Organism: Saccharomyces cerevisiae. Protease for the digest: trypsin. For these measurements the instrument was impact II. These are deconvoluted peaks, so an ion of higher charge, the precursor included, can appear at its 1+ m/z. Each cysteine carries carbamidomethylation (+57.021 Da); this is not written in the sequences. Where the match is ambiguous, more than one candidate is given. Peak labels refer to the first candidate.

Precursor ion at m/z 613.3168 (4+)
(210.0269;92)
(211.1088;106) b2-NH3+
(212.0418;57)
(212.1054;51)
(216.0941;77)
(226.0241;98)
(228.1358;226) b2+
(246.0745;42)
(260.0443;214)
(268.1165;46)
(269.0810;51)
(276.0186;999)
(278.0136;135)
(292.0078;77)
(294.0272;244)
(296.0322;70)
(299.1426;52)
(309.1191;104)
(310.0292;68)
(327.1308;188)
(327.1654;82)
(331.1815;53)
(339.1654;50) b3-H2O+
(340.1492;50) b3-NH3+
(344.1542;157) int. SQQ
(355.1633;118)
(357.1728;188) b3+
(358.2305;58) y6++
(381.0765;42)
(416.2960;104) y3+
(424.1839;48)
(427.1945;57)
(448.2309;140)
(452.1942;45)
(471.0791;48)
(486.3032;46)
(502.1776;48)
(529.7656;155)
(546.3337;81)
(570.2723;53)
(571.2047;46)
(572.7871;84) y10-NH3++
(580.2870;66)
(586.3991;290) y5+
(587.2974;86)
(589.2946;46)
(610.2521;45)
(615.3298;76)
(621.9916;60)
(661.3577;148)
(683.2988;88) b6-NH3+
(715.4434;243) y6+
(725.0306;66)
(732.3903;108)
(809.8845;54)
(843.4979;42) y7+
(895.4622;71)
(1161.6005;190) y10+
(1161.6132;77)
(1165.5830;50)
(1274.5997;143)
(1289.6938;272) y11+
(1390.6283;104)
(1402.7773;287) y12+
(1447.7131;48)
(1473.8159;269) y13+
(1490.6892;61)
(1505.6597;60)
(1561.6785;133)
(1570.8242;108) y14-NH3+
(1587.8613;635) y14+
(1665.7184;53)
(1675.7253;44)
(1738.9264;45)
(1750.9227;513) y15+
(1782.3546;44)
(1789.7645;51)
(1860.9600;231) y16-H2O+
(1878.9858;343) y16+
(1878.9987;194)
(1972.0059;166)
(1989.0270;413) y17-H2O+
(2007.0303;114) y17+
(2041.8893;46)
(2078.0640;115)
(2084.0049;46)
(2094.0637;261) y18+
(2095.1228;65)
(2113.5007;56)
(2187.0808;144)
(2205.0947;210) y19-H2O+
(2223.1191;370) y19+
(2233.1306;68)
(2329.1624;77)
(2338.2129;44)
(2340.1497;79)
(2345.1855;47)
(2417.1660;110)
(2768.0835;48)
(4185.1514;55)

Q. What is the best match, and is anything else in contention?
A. NLESQQYNALKGCTQEGILRK
Reliability: 0.99

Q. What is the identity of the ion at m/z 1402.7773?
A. m/z 1402.7773 is labelled y12+, which refers to the last 12 residues (LKGCTQEGILRK), charge 1+.

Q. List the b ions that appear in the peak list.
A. b2 and b3.

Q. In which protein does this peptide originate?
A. Small ribosomal subunit protein uS4m (NAM9, P27929), residues 227 to 247.

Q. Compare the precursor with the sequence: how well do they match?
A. Using the theoretical m/z of 613.3169, one obtains an error of -0.1 ppm.